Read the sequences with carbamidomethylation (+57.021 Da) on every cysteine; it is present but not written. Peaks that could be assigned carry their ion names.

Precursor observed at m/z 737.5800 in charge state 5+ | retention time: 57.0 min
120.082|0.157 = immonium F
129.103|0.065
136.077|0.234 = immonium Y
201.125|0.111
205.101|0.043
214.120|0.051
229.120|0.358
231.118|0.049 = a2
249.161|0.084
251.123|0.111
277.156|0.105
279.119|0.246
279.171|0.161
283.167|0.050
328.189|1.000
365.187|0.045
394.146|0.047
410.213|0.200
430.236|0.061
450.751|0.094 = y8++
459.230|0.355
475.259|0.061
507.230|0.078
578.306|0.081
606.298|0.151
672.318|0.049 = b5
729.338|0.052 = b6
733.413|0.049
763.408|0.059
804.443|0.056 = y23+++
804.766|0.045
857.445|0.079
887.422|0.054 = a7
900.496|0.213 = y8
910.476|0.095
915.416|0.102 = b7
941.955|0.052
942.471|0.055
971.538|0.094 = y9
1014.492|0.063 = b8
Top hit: [Gln->pyro-Glu]-QFYHLGWVTGTGGGISLKHGDEIYIAPSGVQKER (prob. 0.60)
Neutral mass: 3682.864 Da

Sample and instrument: organism=Homo sapiens. enzyme=trypsin. Spectra were acquired by HCD fragmentation.